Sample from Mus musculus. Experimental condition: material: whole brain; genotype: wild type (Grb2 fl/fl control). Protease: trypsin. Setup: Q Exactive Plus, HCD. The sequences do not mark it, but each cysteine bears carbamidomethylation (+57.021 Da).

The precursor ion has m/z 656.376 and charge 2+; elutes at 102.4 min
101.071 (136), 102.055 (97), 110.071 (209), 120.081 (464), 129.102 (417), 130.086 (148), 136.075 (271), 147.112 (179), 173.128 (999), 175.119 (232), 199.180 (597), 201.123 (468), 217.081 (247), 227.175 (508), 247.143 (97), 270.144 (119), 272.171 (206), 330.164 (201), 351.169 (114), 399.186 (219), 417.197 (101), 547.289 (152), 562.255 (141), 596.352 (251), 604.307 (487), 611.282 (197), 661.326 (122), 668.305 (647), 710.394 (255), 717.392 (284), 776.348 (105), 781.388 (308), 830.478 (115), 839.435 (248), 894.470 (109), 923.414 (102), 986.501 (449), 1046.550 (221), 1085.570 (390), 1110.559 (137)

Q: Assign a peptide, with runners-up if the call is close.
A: LIVFENPNIPR 0.99

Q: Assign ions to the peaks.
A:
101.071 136 n/a
102.055 97 Imm-E
110.071 209 n/a
120.081 464 Imm-F
129.102 417 n/a
130.086 148 n/a
136.075 271 n/a
147.112 179 n/a
173.128 999 n/a
175.119 232 y1
199.180 597 a2
201.123 468 n/a
217.081 247 n/a
227.175 508 b2
247.143 97 n/a
270.144 119 n/a
272.171 206 y2
330.164 201 n/a
351.169 114 n/a
399.186 219 n/a
417.197 101 n/a
547.289 152 n/a
562.255 141 n/a
596.352 251 y5
604.307 487 n/a
611.282 197 n/a
661.326 122 n/a
668.305 647 n/a
710.394 255 y6
717.392 284 n/a
776.348 105 n/a
781.388 308 n/a
830.478 115 n/a
839.435 248 y7
894.470 109 n/a
923.414 102 n/a
986.501 449 y8
1046.550 221 n/a
1085.570 390 y9
1110.559 137 n/a